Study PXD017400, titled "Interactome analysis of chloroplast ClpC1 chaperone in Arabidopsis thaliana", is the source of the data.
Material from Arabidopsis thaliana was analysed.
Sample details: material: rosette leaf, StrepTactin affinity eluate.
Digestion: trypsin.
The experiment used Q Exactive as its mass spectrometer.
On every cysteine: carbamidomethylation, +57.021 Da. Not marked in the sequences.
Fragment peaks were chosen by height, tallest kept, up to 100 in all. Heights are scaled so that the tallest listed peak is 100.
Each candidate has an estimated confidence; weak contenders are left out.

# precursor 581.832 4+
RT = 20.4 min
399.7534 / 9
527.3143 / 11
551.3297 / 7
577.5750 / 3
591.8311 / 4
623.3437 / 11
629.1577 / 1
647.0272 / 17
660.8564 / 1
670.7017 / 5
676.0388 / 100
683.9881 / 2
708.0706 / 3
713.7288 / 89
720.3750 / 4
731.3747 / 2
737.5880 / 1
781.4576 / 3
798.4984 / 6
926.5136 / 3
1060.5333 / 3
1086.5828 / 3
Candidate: GKISASESRLIESPAPGIISRR, probability 90%
Molecular formula: C99H174N32O32
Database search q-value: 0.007
Protein's organism: Arabidopsis thaliana
Neutral mass: 2323.299 Da
Assignments: 399.7534 y7^2+ | 527.3143 y10^2+ | 551.3297 y15^3+ | 577.5750 precursor-NH3^4+ | 591.8311 y11^2+ | 623.3437 y17^3+ | 647.0272 y18^3+ | 676.0388 y19^3+ | 713.7288 y20^3+ | 781.4576 y7-NH3 | 798.4984 y7